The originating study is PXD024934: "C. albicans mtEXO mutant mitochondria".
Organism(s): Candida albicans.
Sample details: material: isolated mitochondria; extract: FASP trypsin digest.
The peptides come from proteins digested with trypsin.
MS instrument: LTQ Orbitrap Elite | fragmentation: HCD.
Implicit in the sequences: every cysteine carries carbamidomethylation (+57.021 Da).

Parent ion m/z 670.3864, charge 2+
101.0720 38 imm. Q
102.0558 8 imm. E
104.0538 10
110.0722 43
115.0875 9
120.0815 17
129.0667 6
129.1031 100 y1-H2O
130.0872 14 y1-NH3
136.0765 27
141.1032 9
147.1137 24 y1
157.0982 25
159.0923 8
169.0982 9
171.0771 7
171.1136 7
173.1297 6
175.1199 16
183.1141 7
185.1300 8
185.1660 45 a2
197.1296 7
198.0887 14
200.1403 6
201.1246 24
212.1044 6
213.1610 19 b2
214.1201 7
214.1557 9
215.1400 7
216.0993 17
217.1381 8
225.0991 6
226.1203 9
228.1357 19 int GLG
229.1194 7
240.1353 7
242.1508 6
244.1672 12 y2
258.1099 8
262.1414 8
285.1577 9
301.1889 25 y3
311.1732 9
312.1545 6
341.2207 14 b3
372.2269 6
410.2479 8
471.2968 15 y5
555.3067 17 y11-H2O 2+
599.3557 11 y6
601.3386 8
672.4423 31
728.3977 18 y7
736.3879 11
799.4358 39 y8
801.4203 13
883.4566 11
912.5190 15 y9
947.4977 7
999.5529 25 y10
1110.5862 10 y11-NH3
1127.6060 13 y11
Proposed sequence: LVQSLAEQGLGPK
Probability correct: 99%
Other possibilities: -
Error: +5.6 ppm | Intensity explained: 49% | Protein: Amino acid permease/ SLC12A domain-containing protein (GNP2, A0A1D8PU37) | Protein positions: 366-378 | Protein's organism: Candida albicans